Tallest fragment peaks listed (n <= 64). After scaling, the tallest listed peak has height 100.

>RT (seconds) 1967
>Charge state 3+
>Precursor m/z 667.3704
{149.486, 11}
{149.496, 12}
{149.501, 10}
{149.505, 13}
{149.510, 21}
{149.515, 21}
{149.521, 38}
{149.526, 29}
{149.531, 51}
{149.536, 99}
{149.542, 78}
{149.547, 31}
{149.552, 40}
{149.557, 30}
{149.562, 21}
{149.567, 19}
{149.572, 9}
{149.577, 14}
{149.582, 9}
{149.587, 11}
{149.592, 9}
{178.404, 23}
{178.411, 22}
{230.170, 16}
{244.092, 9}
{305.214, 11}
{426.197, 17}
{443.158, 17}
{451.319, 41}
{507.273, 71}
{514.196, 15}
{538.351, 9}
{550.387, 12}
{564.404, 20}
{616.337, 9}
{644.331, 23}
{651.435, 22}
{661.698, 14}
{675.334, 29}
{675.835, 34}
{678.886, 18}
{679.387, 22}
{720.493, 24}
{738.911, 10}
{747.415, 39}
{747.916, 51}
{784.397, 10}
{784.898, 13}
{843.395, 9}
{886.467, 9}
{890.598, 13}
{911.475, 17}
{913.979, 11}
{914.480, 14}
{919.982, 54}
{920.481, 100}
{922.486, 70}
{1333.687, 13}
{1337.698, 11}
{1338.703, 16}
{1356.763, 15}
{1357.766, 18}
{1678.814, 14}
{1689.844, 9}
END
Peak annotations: y1 (451.319), y2 (538.351), y3 (651.435), y10 (1356.763), y10^2 (678.886), y11^2 (747.415), b2 (507.273), b3 (644.331), b10^2 (675.334), a3 (616.337), parent-NH3^3 (661.698), intact tag (305.214), b10^2 M+1 (675.835), y10^2 M+1 (679.387), y11^2 M+1 (747.916), y10 M+1 (1357.766)
ID: [TMTpro]-SDHPGISITDLSK[TMTpro] plus a sodium ion in place of a proton (+21.982 Da), site not determined - 0.90
Taxon: Homo sapiens

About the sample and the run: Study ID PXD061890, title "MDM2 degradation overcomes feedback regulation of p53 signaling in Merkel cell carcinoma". Origin (species): Homo sapiens. The peptides result from digestion with trypsin. Acquisition details: instrument Orbitrap Fusion Lumos, fragmentation HCD.